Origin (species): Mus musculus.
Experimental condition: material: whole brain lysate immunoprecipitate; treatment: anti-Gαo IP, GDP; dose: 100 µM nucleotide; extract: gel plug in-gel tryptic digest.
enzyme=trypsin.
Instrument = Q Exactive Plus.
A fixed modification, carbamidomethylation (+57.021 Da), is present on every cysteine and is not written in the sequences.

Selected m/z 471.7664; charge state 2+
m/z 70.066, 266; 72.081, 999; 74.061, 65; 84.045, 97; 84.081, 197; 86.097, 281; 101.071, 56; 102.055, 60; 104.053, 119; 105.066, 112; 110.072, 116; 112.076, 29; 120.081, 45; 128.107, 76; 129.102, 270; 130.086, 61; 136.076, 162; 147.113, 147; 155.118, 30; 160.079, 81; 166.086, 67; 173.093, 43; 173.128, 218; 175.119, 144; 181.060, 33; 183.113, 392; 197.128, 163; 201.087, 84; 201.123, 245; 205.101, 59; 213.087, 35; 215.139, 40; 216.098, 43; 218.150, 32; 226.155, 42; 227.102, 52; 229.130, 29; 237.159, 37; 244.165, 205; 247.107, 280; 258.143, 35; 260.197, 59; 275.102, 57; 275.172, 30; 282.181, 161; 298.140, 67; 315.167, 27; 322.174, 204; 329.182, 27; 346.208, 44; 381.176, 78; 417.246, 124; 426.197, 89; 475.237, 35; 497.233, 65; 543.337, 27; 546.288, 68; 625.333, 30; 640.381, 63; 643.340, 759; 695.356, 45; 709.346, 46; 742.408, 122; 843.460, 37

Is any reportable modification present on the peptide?
Negative.

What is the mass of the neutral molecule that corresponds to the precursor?
Neutral mass = 2 × (m/z − 1.00728) = 941.518 Da.

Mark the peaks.
147.113  y1 +K
218.150  y2 +A
346.208  y3 +Q
417.246  y4 +A
546.288  y5 +E
643.340  y6 +P
322.174  y6^2
742.408  y7 +V
843.460  y8 +T
201.123  b2 +VT
129.102  y1-H2O
130.086  y1-NH3
329.182  y3-NH3
625.333  y6-H2O
183.113  b2-H2O
282.181  b3-H2O
173.128  a2
173.093  int. EA-CO
197.128  int. VP
201.087  int. EA
227.102  int. PE
298.140  int. PEA
426.197  int. PEAQ
497.233  int. PEAQA
70.066  Imm-P
72.081  Imm-V
74.061  Imm-T
84.045  Imm-E-H2O
84.081  Imm-K-NH3
101.071  Imm-Q
102.055  Imm-E

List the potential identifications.
VTVPEAQAK - very strong, 99%

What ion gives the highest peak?
The ion at m/z 72.081 is Imm-V, corresponding to the immonium ion of valine.

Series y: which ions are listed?
y1, y2, y3, y4, y5, y6, y7 and y8.

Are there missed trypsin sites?
It has none.